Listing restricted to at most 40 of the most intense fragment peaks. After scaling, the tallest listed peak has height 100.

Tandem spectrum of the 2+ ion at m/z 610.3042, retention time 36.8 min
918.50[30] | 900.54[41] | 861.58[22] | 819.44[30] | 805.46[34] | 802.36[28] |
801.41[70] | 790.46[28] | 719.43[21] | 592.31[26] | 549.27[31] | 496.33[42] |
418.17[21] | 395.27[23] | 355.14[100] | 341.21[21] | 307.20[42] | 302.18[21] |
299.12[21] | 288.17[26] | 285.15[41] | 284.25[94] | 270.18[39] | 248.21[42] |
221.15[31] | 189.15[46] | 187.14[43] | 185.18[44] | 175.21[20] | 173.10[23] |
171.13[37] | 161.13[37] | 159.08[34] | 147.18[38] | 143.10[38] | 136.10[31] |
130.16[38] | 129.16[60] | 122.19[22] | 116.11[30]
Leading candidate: ADTAAAAVLEC[+57.0215]K
Match probability: 99%
Modified residues: carbamidomethylation on C11; Monoisotopic mass: 1218.5914 Da; Matched intensity: 29%; Bond coverage: 8 of 11; Source protein: Orotidine 5'-phosphate decarboxylase (Tb05.6E7.750, Q57U85); Residues: 26-37; Species: Trypanosoma brucei; Precursor neutral mass: 1218.594 Da
Peak annotations:
918.50[30] [?] | 900.54[41] [?] | 861.58[22] [y8] | 819.44[30] [?] | 805.46[34] [?] | 802.36[28] [?] |
801.41[70] [?] | 790.46[28] [y7] | 719.43[21] [y6] | 592.31[26] [?] | 549.27[31] [y4] | 496.33[42] [?] |
418.17[21] [y3-H2O] | 395.27[23] [?] | 355.14[100] [?] | 341.21[21] [b4-H2O] | 307.20[42] [y2] | 302.18[21] [?] |
299.12[21] [?] | 288.17[26] [b3] | 285.15[41] [?] | 284.25[94] [?] | 270.18[39] [b3-H2O] | 248.21[42] [?] |
221.15[31] [?] | 189.15[46] [?] | 187.14[43] [b2] | 185.18[44] [?] | 175.21[20] [?] | 173.10[23] [?] |
171.13[37] [?] | 161.13[37] [?] | 159.08[34] [a2] | 147.18[38] [y1] | 143.10[38] [?] | 136.10[31] [?] |
130.16[38] [?] | 129.16[60] [y1-H2O] | 122.19[22] [?] | 116.11[30] [?]

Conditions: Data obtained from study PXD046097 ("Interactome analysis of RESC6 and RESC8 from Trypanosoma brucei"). Sample from Trypanosoma brucei. Experimental condition: strain: procyclic form 29-13; material: mitochondrial extract; extract: streptavidin pulldown of biotinylated proteins; genotype: parental (no TurboID). Protease for the digest: trypsin. Run on Orbitrap Fusion Lumos, fragmented with HCD. MS2 resolution: low (0.5 m/z tolerance).